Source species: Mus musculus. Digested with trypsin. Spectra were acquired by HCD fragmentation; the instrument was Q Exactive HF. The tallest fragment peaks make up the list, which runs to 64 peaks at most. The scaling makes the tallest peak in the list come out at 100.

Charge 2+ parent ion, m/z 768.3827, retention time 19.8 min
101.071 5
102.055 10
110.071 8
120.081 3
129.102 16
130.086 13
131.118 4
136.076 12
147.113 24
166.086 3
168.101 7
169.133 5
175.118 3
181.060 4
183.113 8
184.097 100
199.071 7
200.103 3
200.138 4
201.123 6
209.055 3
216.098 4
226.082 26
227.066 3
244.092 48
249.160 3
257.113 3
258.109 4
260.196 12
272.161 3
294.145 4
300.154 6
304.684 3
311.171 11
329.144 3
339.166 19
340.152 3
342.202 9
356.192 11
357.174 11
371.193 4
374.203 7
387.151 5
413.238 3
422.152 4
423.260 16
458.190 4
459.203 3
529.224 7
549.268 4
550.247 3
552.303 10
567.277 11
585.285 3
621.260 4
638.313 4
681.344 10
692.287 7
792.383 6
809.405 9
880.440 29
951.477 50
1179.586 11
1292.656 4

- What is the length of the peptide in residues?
  A total of 12 residues.

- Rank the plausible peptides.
  ENLK(succ)AAQEEYIK, very strong

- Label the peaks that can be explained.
  101.071: immonium Q | 102.055: a1 | 129.102: y1-H2O | 130.086: y1-NH3 | 136.076: immonium Y | 147.113: y1 | 200.103: int. AQ | 216.098: a2 | 226.082: b2-H2O | 227.066: b2-NH3 | 244.092: b2 | 258.109: int. QE | 260.196: y2 | 272.161: int. K(succ)A-CO | 300.154: int. K(succ)A | 329.144: int. AQE | 339.166: b3-H2O | 340.152: b3-NH3 | 342.202: int. LK(succ) | 357.174: b3 | 371.193: int. K(succ)AA | 387.151: int. QEE | 413.238: int. LK(succ)A | 422.152: int. EEY | 423.260: y3 | 458.190: int. AQEE | 552.303: y4 | 567.277: b4-H2O | 585.285: b4 | 638.313: b5-H2O | 681.344: y5 | 792.383: y6-NH3 | 809.405: y6 | 880.440: y7 | 951.477: y8 | 1179.586: y9

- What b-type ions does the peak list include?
  b2, b3 and b4.